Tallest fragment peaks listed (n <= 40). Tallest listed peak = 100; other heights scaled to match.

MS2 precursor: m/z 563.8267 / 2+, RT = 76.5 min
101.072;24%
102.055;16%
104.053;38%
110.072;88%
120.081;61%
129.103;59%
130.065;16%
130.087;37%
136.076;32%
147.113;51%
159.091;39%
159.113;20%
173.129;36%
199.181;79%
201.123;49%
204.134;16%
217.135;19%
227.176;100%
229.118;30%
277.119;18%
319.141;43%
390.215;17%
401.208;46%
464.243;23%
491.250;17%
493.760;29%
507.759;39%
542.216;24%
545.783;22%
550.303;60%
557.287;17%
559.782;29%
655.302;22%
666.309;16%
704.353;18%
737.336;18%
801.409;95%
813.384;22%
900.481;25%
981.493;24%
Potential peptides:
1. LIVPFCGHIK: 99%
Modifications: none; Theoretical neutral mass: 1125.6369 Da; Mass error: +1.8 ppm; Intensity explained: 50%; Protein match: Galectin-related protein (Lgalsl, Q8VED9); Order not shown by the fragments: C6-I9
Ion assignments: 147.113 -> y1, 557.287 -> y5, 704.353 -> y6, 801.409 -> y7, 401.208 -> y7^2+, 900.481 -> y8, 227.176 -> b2, 129.103 -> y1-H2O, 130.087 -> y1-NH3, 199.181 -> a2, 542.216 -> internal-PFCGH, 655.302 -> internal-PFCGHI, 110.072 -> immonium H, 120.081 -> immonium F

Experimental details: The sample analysed here came from Mus musculus. Sample conditions: strain: C57BL/10J; extract: SDS lysate, MED FASP LysC and trypsin digest. Proteins were cut into peptides with trypsin. Spectra were acquired by HCD fragmentation; the instrument was Q Exactive HF.